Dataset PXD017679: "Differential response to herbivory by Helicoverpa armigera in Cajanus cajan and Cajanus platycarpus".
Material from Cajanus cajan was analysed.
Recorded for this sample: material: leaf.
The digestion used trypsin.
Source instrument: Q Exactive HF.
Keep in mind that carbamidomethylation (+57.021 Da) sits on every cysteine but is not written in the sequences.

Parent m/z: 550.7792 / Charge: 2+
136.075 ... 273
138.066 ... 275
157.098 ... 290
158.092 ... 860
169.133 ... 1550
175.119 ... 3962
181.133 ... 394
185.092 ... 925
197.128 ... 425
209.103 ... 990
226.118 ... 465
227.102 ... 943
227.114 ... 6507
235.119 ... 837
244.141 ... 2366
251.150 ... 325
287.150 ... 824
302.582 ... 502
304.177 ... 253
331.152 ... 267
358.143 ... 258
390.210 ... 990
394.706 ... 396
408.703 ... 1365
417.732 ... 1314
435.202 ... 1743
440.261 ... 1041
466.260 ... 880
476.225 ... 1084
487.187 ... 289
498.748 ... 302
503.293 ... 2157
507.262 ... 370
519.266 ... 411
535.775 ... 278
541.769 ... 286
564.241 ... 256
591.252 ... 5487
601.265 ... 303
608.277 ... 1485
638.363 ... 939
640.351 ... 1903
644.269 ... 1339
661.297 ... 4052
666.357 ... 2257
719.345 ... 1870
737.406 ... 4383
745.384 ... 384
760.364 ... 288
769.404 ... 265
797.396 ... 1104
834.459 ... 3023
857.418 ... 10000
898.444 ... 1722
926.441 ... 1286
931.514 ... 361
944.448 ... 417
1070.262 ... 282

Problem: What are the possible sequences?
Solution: SRPVPEMER - 0.99

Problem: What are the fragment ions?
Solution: 158.092 [y1-NH3], 169.133 [int(PV-CO)], 175.119 [y1], 197.128 [int(PV)], 227.102 [int(PE)], 227.114 [b2-NH3], 244.141 [b2], 331.152 [y5^2+], 358.143 [int(PEM)], 435.202 [y3], 440.261 [b4], 487.187 [int(PEME)], 498.748 [y8-NH3^2+], 507.262 [y8^2+], 541.769 [p-H2O^2+], 564.241 [y4], 638.363 [a6], 644.269 [y5-NH3], 661.297 [y5], 666.357 [b6], 760.364 [y6], 769.404 [a7], 797.396 [b7], 857.418 [y7], 898.444 [a8], 926.441 [b8]
Looks chimeric with: FRGDDKPPPHLGASR (3+, m/z 550.62): 304.177 [b2], 390.210 [y4], 476.225 [b4], 503.293 [y5], 591.252 [b5], 640.351 [y6], 719.345 [b6], 737.406 [y7], 834.459 [y8], 931.514 [y9]